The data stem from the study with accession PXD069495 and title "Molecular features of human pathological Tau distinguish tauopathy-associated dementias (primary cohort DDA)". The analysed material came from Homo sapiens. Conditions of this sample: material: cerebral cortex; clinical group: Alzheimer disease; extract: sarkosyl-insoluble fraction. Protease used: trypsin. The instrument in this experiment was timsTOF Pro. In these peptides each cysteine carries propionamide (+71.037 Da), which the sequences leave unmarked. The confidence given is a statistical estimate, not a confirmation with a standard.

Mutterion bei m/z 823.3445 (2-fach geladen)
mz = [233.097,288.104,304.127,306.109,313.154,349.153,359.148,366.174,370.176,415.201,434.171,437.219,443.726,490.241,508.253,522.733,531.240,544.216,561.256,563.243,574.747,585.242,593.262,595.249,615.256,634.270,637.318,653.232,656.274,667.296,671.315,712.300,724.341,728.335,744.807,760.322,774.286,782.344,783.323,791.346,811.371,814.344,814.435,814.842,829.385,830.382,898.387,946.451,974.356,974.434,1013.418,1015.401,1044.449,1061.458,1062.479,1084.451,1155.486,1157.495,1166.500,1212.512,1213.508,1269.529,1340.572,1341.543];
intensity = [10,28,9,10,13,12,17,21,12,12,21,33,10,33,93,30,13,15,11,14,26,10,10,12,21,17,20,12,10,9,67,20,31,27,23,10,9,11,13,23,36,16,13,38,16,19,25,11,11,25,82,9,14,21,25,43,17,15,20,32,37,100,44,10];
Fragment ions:
| m/z | ion |
|---|---|
| 1269.529 | y11 |
| 1013.418 | y7 |
| 1340.572 | y12 |
| 1084.451 | y8 |
| 1213.508 | y10 isotope |
| 490.241 | y3 |
| 1212.512 | y10 |
| 724.341 | y5 |
| 288.104 | b3-H2O |
| 898.387 | y6 |
| 791.346 | p-CH4SO(2+) |
| 615.256 | b8-H2O |
| 434.171 | b5 |
| 637.318 | y4 |
| 1155.486 | y9 |
| 814.344 | p-H2O(2+) |
| 544.216 | b7-H2O |
| 306.109 | b3 |
Assignment: GTM(ox)AGGAADCSFWER - 99%
Molecular formula: C68H100N20O24S2
Calculated monoisotopic mass: 1644.6661 Da
Mass error: +5.1 ppm
Backbone bonds with an ion: 10 of 14
Protein: Proteasome subunit beta type-5 (PSMB5, P28074)
Residues: 102-116
Protein's organism: Homo sapiens
Order not fixed by the main ion series: G1-M3, W13-R15